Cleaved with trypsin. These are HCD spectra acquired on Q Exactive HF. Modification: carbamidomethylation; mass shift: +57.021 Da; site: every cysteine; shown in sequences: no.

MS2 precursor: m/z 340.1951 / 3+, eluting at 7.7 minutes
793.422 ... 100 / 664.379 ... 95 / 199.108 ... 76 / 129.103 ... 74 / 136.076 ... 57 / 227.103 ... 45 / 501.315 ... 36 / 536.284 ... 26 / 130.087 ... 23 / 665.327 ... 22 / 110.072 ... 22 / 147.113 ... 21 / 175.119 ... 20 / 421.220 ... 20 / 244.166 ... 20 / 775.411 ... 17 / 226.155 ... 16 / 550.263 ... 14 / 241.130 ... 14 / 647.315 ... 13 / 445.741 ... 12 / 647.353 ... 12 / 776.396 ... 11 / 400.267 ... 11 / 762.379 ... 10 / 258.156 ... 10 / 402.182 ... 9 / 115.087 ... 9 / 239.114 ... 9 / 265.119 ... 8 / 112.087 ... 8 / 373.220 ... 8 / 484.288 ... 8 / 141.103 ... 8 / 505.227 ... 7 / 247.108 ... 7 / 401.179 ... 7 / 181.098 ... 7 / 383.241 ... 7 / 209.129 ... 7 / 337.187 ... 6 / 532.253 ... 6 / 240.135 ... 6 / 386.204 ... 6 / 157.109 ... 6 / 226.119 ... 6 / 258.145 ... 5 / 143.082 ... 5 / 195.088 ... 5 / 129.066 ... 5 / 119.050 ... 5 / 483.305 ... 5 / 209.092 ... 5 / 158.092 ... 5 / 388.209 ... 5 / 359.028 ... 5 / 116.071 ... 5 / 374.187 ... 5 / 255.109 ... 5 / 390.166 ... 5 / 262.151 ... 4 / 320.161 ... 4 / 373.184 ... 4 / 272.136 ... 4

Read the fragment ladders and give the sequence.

Precursor m/z = 340.1951, charge = 3+, neutral mass = 1017.563 Da.

Here is the y series, read from the C-terminus and starting from water plus a proton (19.018):
y1 147.113: +128.095 = K
y2 244.166: +97.053 = P
y3 400.267: +156.101 = R
y4 501.315: +101.048 = T
y5 664.379: +163.064 = Y
y6 793.422: +129.043 = E
Whole peptide (MH+) minus the last y ion: 225.15 = maybe K + P; order not shown

b series, read from the N-terminus, starting from a proton (1.007):
b2 226.155: +225.148 = maybe K + P; order not shown
b 775.411: +549.256 = a gap (residues unknown)
Final b -> MH+ less water: 225.15 = maybe K + P; order not shown

Result: (225.148 Da)EYTRPK, incomplete where a mass is shown.

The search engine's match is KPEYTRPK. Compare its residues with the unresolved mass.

225.148: KP, 225.148 by calculation
Calculated mass 1017.561 Da; observed 1017.563 Da.

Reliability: firm
Identified fragments: 112.09 R-NH3 immonium | 129.10 y1-H2O | 130.09 y1-NH3 | 136.08 Y immonium | 147.11 y1 | 199.11 internal PE-CO | 209.09 internal PE-H2O | 209.13 b2-NH3 | 226.16 b2 | 227.10 internal PE | 244.17 y2 | 247.11 internal YT-H2O | 258.16 internal TR | 265.12 internal YT | 337.19 b3-H2O | 383.24 y3-NH3 | 388.21 b6++ | 390.17 internal PEY | 400.27 y3 | 421.22 internal YTR | 445.74 y7++ | 483.31 y4-H2O | 484.29 y4-NH3 | 501.32 y4 | 550.26 internal EYTR | 647.32 internal PEYTR | 647.35 y5-NH3 | 664.38 y5 | 775.41 b6 | 776.40 y6-NH3 | 793.42 y6